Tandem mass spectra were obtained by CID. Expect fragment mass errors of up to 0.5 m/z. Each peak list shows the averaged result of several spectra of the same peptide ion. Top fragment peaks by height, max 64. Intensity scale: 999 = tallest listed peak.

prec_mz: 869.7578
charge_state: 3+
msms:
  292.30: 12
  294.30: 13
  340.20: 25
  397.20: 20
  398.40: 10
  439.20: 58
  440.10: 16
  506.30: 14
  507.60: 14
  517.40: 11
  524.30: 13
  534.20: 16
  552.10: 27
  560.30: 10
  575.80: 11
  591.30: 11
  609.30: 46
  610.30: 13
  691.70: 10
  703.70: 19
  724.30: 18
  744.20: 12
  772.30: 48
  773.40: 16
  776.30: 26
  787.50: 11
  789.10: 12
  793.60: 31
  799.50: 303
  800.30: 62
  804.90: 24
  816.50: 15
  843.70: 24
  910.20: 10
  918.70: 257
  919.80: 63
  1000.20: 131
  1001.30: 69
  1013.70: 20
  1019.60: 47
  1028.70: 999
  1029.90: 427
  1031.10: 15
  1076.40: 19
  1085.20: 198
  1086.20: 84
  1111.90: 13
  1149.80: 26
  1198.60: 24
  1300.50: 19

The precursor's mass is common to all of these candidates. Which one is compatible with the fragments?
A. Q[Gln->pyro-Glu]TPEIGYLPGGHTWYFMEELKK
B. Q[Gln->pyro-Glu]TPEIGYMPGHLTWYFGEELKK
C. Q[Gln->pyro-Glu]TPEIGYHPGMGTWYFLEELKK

Result: B, Q[Gln->pyro-Glu]TPEIGYMPGHLTWYFGEELKK. In terms of matched b and y ions, the counts are 10 for A, 16 for B and 10 for C.

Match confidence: near certain
Peaks accounted for: 1028.70 y17^2+ | 799.50 y20^3+ | 918.70 y15^2+ | 1085.20 y18^2+ | 1000.20 y16^2+ or b9 | 439.20 b4 | 772.30 b7 | 1019.60 y17-H2O^2+ | 609.30 b6 | 552.10 b5 | 776.30 y12^2+ | 1149.80 y19^2+ | 804.90 y13^2+ | 1013.70 y8 | 440.10 b4 isotope | 773.40 b7 isotope | 610.30 b6 isotope